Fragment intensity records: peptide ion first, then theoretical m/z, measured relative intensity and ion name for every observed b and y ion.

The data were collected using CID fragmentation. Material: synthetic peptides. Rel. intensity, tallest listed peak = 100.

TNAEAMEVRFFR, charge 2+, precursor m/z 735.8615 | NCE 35
  216.098: 5 (b2)
  287.135: 9 (b3)
  322.187: 6 (y2)
  416.178: 4 (b4)
  427.238: 2 (y6(2+))
  469.256: 27 (y3)
  487.215: 4 (b5)
  492.758: 6 (y7(2+))
  501.737: 1 (b9(2+))
  528.276: 100 (y8(2+))
  575.271: 2 (b10(2+))
  592.798: 6 (y9(2+))
  618.255: 3 (b6)
  625.357: 6 (y4)
  628.316: 21 (y10(2+))
  648.806: 1 (b11(2+))
  685.338: 12 (y11(2+))
  724.425: 39 (y5)
  747.298: 2 (b7)
  846.366: 2 (b8)
  853.468: 7 (y6)
  984.508: 7 (y7)
  1002.467: 16 (b9)
  1055.546: 6 (y8)
  1149.536: 8 (b10)
  1184.588: 2 (y9)
  1255.625: 2 (y10)
  1296.604: 26 (b11)
  1369.668: 1 (y11)

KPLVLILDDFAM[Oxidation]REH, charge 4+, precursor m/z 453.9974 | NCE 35
  143.063: 1 (y2(2+))
  147.745: 1 (y3(3+))
  156.077: 1 (y1)
  219.657: 1 (b4(2+))
  220.436: 1 (y5(3+))
  221.114: 1 (y3(2+))
  226.155: 1 (b2)
  276.199: 8 (b5(2+))
  285.119: 1 (y2)
  294.632: 1 (y4(2+))
  330.150: 1 (y5(2+))
  332.741: 31 (b6(2+))
  339.239: 2 (b3)
  346.143: 3 (y8(3+))
  383.838: 91 (y9(3+))
  389.283: 25 (b7(2+))
  403.684: 4 (y6(2+))
  421.533: 45 (y10(3+))
  438.307: 21 (b4)
  441.220: 1 (y3)
  446.797: 2 (b8(2+))
  459.227: 1 (y11(3+))
  461.198: 9 (y7(2+))
  492.250: 1 (y12(3+))
  504.310: 2 (b9(2+))
  518.711: 100 (y8(2+))
  551.392: 71 (b5)
  553.304: 5 (b14(3+))
  562.296: 1 (y14(3+))
  577.845: 1 (b10(2+))
  588.256: 1 (y4)
  613.363: 1 (b11(2+))
  631.795: 55 (y10(2+))
  659.293: 1 (y5)
  664.476: 44 (b6)
  688.337: 3 (y11(2+))
  737.872: 1 (y12(2+))
  777.560: 1 (b7)
  794.414: 1 (y13(2+))
  806.361: 1 (y6)
  892.587: 1 (b8)

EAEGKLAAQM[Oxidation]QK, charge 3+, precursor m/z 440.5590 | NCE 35
  138.089: 1 (y2(2+))
  147.113: 2 (y1)
  201.087: 3 (b2)
  211.607: 1 (y3(2+))
  258.127: 1 (b5(2+))
  275.636: 11 (y4(2+))
  311.155: 21 (y5(2+))
  330.130: 1 (b3)
  346.673: 10 (y6(2+))
  350.187: 1 (b7(2+))
  385.706: 3 (b8(2+))
  387.151: 2 (b4)
  403.215: 12 (y7(2+))
  422.207: 33 (y3)
  467.263: 7 (y8(2+))
  495.774: 100 (y9(2+))
  523.253: 2 (b10(2+))
  550.265: 34 (y4)
  560.295: 24 (y10(2+))
  595.814: 5 (y11(2+))
  621.302: 28 (y5)
  628.330: 1 (b6)
  692.340: 6 (y6)
  770.404: 1 (b8)
  805.424: 1 (y7)
  933.519: 1 (y8)

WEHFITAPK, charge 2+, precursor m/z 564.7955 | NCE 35
  244.166: 14 (y2)
  265.171: 1 (y5(2+))
  315.203: 4 (y3)
  316.129: 12 (b2)
  407.235: 100 (y7(2+))
  407.698: 100 (b6(2+))
  416.250: 8 (y4)
  443.216: 1 (b7(2+))
  453.188: 12 (b3)
  471.756: 4 (y8(2+))
  529.334: 11 (y5)
  600.257: 5 (b4)
  676.403: 28 (y6)
  713.341: 5 (b5)
  813.462: 54 (y7)
  814.388: 15 (b6)
  885.425: 13 (b7)
  942.504: 6 (y8)
  982.478: 1 (b8)

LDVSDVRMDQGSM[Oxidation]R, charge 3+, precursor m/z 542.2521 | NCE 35
  175.119: 1 (y1)
  205.097: 1 (y3(2+))
  229.118: 14 (b2)
  233.608: 1 (y4(2+))
  297.637: 1 (y5(2+))
  322.154: 1 (y2)
  328.187: 6 (b3)
  355.150: 1 (y6(2+))
  393.211: 1 (b7(2+))
  409.186: 1 (y3)
  415.219: 2 (b4)
  420.671: 1 (y7(2+))
  458.731: 1 (b8(2+))
  466.208: 17 (y4)
  498.721: 9 (y8(2+))
  516.245: 7 (b9(2+))
  530.246: 4 (b5)
  548.255: 27 (y9(2+))
  580.274: 2 (b10(2+))
  594.266: 3 (y5)
  608.785: 1 (b11(2+))
  629.314: 2 (b6)
  649.285: 59 (y11(2+))
  652.301: 1 (b12(2+))
  698.819: 100 (y12(2+))
  709.293: 2 (y6)
  756.333: 36 (y13(2+))
  785.415: 1 (b7)
  840.334: 1 (y7)
  916.456: 1 (b8)
  1031.483: 1 (b9)
  1095.503: 1 (y9)

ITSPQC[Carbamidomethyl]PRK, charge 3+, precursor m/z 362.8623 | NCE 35
  147.113: 1 (y1)
  152.111: 1 (y2(2+))
  200.637: 1 (y3(2+))
  215.139: 13 (b2)
  280.652: 1 (y4(2+))
  302.171: 1 (b3)
  303.214: 1 (y2)
  393.208: 6 (y6(2+))
  399.224: 1 (b4)
  400.267: 1 (y3)
  436.724: 100 (y7(2+))
  470.737: 1 (b8(2+))
  487.248: 62 (y8(2+))
  527.282: 1 (b5)
  560.297: 1 (y4)
  688.356: 1 (y5)
  785.409: 1 (y6)
  872.441: 1 (y7)

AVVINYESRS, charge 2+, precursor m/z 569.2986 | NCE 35
  171.113: 4 (b2)
  262.151: 2 (y2)
  270.181: 16 (b3)
  349.183: 7 (y3)
  378.170: 1 (y6(2+))
  383.265: 10 (b4)
  434.712: 1 (y7(2+))
  478.226: 11 (y4)
  484.246: 19 (y8(2+))
  497.308: 6 (b5)
  516.777: 100 (b9(2+))
  533.780: 1 (y9(2+))
  641.289: 13 (y5)
  660.372: 5 (b6)
  755.332: 35 (y6)
  789.414: 5 (b7)
  868.416: 25 (y7)
  876.446: 2 (b8)
  967.484: 17 (y8)
  1032.547: 2 (b9)

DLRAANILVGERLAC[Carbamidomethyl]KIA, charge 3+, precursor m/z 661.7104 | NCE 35
  203.139: 2 (y2)
  229.118: 1 (b2)
  246.136: 1 (y4(2+))
  321.172: 1 (b6(2+))
  331.234: 2 (y3)
  338.197: 1 (y6(2+))
  377.714: 4 (b7(2+))
  385.219: 1 (b3)
  416.247: 2 (y7(2+))
  434.256: 1 (b8(2+))
  456.257: 1 (b4)
  480.768: 1 (y8(2+))
  483.790: 2 (b9(2+))
  491.265: 2 (y4)
  509.279: 1 (y9(2+))
  512.301: 1 (b10(2+))
  527.294: 1 (b5)
  558.813: 2 (y10(2+))
  562.302: 1 (y5)
  576.822: 1 (b11(2+))
  615.355: 1 (y11(2+))
  641.337: 7 (b6)
  654.873: 2 (b12(2+))
  671.897: 1 (y12(2+))
  675.386: 1 (y6)
  711.415: 6 (b13(2+))
  746.933: 17 (b14(2+))
  754.421: 14 (b7)
  764.437: 1 (y14(2+))
  799.956: 3 (y15(2+))
  826.949: 39 (b15(2+))
  831.487: 1 (y7)
  867.505: 9 (b8)
  890.996: 100 (b16(2+))
  934.549: 1 (y17(2+))
  947.538: 1 (b17(2+))
  960.530: 1 (y8)
  966.573: 2 (b9)
  1017.551: 4 (y9)
  1023.595: 1 (b10)
  1116.619: 2 (y10)
  1152.637: 2 (b11)
  1229.703: 1 (y11)
  1527.868: 1 (y14)